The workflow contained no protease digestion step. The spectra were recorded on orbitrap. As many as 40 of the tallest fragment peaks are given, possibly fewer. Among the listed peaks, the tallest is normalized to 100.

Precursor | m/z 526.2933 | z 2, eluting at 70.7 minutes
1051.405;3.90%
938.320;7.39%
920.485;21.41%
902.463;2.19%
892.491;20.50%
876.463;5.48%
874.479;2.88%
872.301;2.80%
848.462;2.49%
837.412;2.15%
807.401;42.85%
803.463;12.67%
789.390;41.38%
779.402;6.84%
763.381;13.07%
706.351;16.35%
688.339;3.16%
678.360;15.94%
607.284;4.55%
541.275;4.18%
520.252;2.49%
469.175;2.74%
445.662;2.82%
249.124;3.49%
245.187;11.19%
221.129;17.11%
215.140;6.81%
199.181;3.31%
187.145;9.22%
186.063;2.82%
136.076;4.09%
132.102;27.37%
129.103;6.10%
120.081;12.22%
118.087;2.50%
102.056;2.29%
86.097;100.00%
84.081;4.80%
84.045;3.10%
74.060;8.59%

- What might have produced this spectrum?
    TFDRSVTLL	confident, 99%

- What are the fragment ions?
  a1 at 74.060, immonium L/I at 86.097, immonium F at 120.081, y1 at 132.102, int. TL-28 at 187.145, int. TL at 215.140, a2 at 221.129, y2 at 245.187, b2 at 249.124, b4 at 520.252, b5 at 607.284, a6 at 678.360, b6-18 at 688.339, b6 at 706.351, a7 at 779.402, b7-18 at 789.390, y7 at 803.463, b7 at 807.401, a8 at 892.491, b8 at 920.485

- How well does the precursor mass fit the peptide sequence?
  Calculated m/z: 526.2928; error: +1.0 ppm.